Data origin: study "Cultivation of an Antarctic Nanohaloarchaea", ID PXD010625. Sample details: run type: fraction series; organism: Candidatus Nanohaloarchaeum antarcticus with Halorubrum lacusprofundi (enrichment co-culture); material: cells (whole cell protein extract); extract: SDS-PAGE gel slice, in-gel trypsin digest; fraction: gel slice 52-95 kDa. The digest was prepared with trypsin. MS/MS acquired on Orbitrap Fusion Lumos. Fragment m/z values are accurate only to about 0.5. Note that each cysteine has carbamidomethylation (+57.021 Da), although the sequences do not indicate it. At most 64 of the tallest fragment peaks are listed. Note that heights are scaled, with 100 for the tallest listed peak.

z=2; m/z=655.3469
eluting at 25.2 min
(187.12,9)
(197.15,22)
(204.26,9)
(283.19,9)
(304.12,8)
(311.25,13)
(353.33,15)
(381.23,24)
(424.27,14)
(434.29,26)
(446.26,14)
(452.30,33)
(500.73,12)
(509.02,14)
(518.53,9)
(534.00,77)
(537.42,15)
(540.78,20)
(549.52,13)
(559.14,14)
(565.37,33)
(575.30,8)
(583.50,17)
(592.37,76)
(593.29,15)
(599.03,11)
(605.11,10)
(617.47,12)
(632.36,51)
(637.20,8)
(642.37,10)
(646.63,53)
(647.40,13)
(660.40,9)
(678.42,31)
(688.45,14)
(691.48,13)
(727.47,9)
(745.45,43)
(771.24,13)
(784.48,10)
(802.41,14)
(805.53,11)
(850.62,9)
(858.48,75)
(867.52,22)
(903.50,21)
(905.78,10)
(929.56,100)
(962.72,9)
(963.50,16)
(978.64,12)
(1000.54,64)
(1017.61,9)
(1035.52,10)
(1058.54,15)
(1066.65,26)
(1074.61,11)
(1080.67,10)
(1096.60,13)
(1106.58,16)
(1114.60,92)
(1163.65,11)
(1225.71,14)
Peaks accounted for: 204.26 y2; 446.26 y5; 575.30 y6; 632.36 y7; 745.45 y8; 858.48 y9; 929.56 y10; 1066.65 y11; 534.00 y11 2+; 583.50 y12 2+; 381.23 b4; 452.30 b5; 565.37 b6; 678.42 b7; 978.64 b10; 1035.52 b11; 1106.58 b12; 1163.65 b13; 187.12 y2-NH3; 727.47 y8-H2O; 434.29 b5-H2O; 660.40 b7-H2O; 1017.61 b11-H2O; 353.33 a4; 424.27 a5; 537.42 a6; 646.63 parent-H2O 2+
Peptide matches:
1. GSVHALLGENGAGK, probability 99%
Modifications: none
Elemental formula: C55H92N18O19
Calculated mass: 1308.6786 Da
Precursor error: +0.5 ppm
Matched intensity: 53%